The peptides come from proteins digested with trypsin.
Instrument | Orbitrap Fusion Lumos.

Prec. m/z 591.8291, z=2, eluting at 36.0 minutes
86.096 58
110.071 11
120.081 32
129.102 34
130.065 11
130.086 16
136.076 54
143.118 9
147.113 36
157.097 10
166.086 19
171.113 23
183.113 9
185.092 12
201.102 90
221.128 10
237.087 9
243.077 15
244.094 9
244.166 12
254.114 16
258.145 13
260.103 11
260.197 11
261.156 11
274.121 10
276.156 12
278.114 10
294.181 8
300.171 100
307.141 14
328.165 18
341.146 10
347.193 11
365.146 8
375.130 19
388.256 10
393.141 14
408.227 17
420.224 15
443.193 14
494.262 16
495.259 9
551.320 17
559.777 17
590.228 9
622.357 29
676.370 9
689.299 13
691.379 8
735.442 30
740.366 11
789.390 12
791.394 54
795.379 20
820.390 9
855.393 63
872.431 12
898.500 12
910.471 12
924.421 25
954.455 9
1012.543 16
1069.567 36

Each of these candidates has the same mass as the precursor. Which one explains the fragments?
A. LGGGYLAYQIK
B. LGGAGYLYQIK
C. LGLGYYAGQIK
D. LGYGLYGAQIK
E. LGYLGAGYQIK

Which one? A, LGGGYLAYQIK. How many b and y ions does each candidate match? 10 for A, 7 for B, 6 for C, 6 for D and 7 for E.

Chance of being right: 99%
Fragment ions: {"86.096": "imm. L/I", "129.102": "y1-H2O", "130.086": "y1-NH3", "136.076": "imm. Y", "143.118": "a2", "147.113": "y1", "171.113": "b2", "260.197": "y2", "278.114": "internal GGY", "388.256": "y3", "551.320": "y4", "622.357": "y5", "735.442": "y6", "898.500": "y7", "1012.543": "y9", "1069.567": "y10"}